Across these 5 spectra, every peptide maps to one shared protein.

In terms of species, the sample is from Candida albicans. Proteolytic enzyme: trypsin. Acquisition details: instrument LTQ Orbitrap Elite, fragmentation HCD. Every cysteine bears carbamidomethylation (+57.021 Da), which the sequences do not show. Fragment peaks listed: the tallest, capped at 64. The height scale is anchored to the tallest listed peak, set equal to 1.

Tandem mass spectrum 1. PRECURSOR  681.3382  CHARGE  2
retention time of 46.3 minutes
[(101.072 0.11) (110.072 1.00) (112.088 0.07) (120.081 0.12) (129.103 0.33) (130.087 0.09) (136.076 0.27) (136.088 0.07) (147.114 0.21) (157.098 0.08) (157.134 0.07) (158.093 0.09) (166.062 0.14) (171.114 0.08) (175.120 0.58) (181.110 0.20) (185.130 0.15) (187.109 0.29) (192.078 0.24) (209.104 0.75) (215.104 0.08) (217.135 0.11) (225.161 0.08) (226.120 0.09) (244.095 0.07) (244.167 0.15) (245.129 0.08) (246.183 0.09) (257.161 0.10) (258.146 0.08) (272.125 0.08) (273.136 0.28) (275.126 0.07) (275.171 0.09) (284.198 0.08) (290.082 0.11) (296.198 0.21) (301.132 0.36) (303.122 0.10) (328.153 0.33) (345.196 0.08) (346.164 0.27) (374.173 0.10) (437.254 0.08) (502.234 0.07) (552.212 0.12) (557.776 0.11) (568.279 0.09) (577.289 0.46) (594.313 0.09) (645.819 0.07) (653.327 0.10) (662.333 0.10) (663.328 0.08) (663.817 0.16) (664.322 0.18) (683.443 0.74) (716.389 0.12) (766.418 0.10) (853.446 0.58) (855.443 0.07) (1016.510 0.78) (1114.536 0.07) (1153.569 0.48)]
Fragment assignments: 110.072 -> H immonium; 112.088 -> R-NH3 immonium; 136.076 -> Y immonium; 158.093 -> y1-NH3; 175.120 -> y1; 181.110 -> a2; 209.104 -> b2; 257.161 -> y2-NH3; 273.136 -> int. HY-CO; 275.126 -> int. HH; 301.132 -> int. HY; 328.153 -> b3-H2O; 346.164 -> b3; 437.254 -> y3; 568.279 -> y9-H2O++; 577.289 -> y9++; 645.819 -> y10++; 653.327 -> y5; 766.418 -> y6; 853.446 -> y7; 1016.510 -> y8; 1153.569 -> y9
Match: AHHYSLSEYVR
Est. probability: 0.99
Competing matches: none found

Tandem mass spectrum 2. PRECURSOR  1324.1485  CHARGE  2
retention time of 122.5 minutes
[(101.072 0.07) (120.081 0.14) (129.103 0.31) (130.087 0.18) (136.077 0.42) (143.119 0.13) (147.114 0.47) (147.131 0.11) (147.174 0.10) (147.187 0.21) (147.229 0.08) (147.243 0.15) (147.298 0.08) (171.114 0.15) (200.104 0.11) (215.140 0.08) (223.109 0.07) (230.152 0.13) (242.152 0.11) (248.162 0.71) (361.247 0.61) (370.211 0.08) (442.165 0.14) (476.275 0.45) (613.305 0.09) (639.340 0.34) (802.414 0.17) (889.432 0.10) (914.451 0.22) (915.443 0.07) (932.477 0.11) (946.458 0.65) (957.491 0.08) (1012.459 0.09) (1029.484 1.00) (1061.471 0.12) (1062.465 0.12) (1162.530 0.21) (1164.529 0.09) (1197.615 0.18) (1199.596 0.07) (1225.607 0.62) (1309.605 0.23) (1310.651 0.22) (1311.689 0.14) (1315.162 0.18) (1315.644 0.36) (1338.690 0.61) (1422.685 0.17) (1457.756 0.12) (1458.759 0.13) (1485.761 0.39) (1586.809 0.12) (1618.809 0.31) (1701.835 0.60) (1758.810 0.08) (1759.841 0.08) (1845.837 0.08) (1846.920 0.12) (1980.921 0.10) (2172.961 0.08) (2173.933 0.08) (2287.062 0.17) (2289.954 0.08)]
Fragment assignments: 101.072 -> Q immonium; 120.081 -> F immonium; 129.103 -> y1-H2O; 130.087 -> y1-NH3; 136.077 -> Y immonium; 143.119 -> a2; 147.114 -> y1; 171.114 -> b2; 200.104 -> int. AQ; 215.140 -> int. LT; 230.152 -> y2-H2O; 242.152 -> b3; 248.162 -> y2; 361.247 -> y3; 370.211 -> b4; 442.165 -> int. YYD; 476.275 -> y4; 613.305 -> b11++; 639.340 -> y5; 889.432 -> y7; 914.451 -> b8; 946.458 -> y8; 1012.459 -> b9-NH3; 1029.484 -> b9; 1162.530 -> y10; 1197.615 -> a11; 1225.607 -> b11; 1309.605 -> y11; 1315.644 -> prec-NH3++; 1338.690 -> b12; 1422.685 -> y12; 1457.756 -> a13; 1458.759 -> a13 13C; 1485.761 -> b13; 1586.809 -> b14; 1618.809 -> y14; 1701.835 -> b15; 2287.062 -> b20
Match: GLAQQMERDPVLFTDGSYYDLTK
Est. probability: 0.99
Competing matches: none found

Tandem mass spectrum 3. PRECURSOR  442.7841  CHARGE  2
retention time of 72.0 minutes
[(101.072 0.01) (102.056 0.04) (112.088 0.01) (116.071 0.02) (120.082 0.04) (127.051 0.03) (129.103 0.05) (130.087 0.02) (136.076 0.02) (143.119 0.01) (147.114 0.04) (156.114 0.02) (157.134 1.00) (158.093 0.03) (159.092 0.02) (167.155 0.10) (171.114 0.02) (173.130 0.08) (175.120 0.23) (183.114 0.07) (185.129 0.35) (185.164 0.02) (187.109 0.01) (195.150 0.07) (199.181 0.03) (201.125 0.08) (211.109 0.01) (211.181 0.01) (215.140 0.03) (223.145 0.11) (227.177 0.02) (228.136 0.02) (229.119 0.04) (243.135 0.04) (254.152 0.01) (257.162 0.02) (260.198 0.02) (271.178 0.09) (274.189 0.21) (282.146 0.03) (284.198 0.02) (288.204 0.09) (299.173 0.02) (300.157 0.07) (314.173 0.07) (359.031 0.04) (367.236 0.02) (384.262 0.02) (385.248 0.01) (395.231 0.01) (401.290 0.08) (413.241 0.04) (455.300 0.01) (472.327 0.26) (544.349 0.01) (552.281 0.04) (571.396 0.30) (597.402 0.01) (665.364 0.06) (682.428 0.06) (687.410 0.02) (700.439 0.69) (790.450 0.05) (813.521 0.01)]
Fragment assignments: 102.056 -> E immonium; 112.088 -> R-NH3 immonium; 143.119 -> int. VA-CO; 157.134 -> a2; 158.093 -> y1-NH3; 171.114 -> int. VA; 175.120 -> y1; 185.129 -> b2; 199.181 -> int. II-CO; 201.125 -> int. EV-CO; 211.109 -> int. EV-H2O; 215.140 -> int. IE-CO; 227.177 -> int. II; 229.119 -> int. EV; 243.135 -> int. IE; 271.178 -> y2-NH3; 282.146 -> int. EVA-H2O; 284.198 -> int. VAI; 288.204 -> y2; 300.157 -> int. EVA; 314.173 -> b3; 384.262 -> y3-NH3; 385.248 -> a4; 395.231 -> b4-H2O; 401.290 -> y3; 413.241 -> b4; 455.300 -> y4-NH3; 472.327 -> y4; 571.396 -> y5; 682.428 -> y6-H2O; 700.439 -> y6; 813.521 -> y7
Match: AIEVAIIR
Est. probability: 0.99
Competing matches: none found

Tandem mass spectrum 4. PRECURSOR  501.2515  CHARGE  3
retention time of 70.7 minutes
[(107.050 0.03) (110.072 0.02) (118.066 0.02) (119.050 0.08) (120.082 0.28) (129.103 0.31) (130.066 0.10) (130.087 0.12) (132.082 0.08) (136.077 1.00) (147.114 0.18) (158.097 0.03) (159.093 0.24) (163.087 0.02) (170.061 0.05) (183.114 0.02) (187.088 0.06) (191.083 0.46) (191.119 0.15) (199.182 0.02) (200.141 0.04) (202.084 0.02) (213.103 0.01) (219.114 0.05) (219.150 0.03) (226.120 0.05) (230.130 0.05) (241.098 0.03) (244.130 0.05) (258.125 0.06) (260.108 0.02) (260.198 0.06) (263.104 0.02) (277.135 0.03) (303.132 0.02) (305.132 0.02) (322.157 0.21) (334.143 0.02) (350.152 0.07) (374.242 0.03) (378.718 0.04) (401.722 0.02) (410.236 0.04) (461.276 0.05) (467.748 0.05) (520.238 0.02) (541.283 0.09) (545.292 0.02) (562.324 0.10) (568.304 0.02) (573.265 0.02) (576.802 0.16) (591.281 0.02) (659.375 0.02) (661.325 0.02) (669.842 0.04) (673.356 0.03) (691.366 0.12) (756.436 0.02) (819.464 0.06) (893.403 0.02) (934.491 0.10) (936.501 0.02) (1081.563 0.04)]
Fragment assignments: 120.082 -> F immonium; 129.103 -> y1-H2O; 130.087 -> y1-NH3; 136.077 -> Y immonium; 147.114 -> y1; 159.093 -> W immonium; 191.119 -> int. AF-CO; 202.084 -> int. SN; 219.114 -> int. AF; 230.130 -> int. WA-CO; 244.130 -> int. DK; 258.125 -> int. WA; 260.198 -> y2; 263.104 -> int. FD; 303.132 -> int. TSN; 322.157 -> a2; 334.143 -> int. AFD; 350.152 -> b2; 374.242 -> y3; 401.722 -> y7-NH3++; 410.236 -> y7++; 461.276 -> y4; 467.748 -> y8++; 541.283 -> y9++; 545.292 -> y5-NH3; 562.324 -> y5; 576.802 -> y10++; 661.325 -> y11-NH3++; 669.842 -> y11++; 673.356 -> y6-H2O; 691.366 -> y6; 819.464 -> y7; 934.491 -> y8; 1081.563 -> y9
Match: YWAFDKETSNIK
Est. probability: 0.99
Competing matches: none found

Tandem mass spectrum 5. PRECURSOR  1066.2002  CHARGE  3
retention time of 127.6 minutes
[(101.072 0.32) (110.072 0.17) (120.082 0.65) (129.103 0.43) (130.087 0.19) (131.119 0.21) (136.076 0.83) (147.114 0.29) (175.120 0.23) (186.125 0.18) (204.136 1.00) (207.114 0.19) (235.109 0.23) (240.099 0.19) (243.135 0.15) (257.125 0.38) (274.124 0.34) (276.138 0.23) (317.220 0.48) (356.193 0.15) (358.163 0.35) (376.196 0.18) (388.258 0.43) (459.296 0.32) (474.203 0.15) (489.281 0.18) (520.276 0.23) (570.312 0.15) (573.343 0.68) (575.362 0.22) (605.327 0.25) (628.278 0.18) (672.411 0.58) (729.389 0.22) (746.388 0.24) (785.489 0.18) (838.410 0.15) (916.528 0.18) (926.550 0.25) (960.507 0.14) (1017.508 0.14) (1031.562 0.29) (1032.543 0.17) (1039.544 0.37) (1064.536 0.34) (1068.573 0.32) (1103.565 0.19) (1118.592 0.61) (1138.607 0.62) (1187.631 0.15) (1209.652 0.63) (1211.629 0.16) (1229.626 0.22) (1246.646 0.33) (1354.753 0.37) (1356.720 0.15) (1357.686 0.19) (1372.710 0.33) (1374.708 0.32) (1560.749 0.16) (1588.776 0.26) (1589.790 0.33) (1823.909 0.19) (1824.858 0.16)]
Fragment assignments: 101.072 -> Q immonium; 120.082 -> F immonium; 129.103 -> y1-H2O; 130.087 -> y1-NH3; 136.076 -> Y immonium; 147.114 -> y1; 186.125 -> y2-H2O; 204.136 -> y2; 207.114 -> int. AY-CO; 235.109 -> int. AY; 257.125 -> int. QQ; 274.124 -> b2; 276.138 -> int. FQ; 317.220 -> y3; 356.193 -> b6-H2O++; 388.258 -> y4; 459.296 -> y5; 474.203 -> b4; 520.276 -> b9++; 573.343 -> y6; 605.327 -> b11++; 672.411 -> y7; 729.389 -> b6; 785.489 -> y8; 838.410 -> b15++; 916.528 -> y9; 1031.562 -> y10; 1039.544 -> b9; 1118.592 -> y11; 1138.607 -> b10; 1209.652 -> b11; 1229.626 -> y12-NH3; 1246.646 -> y12; 1356.720 -> y13-H2O; 1357.686 -> y13-NH3; 1372.710 -> b12; 1374.708 -> y13; 1588.776 -> b14; 1589.790 -> b14 13C; 1824.858 -> y17
Match: LCAEVRPNVVAYTDSFQQSDMIVNAAIGK
Est. probability: 0.99
Competing matches: none found

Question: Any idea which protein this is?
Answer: Acyl-coenzyme A oxidase (POX1-3, Q5AJD9).

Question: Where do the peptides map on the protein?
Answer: GLAQQMERDPVLFTDGSYYDLTK (50-72), YWAFDKETSNIK (138-149), AIEVAIIR (522-529), AHHYSLSEYVR (558-568), LCAEVRPNVVAYTDSFQQSDMIVNAAIGK (624-652).

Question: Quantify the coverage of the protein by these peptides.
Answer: 83 of its 709 residues (12%).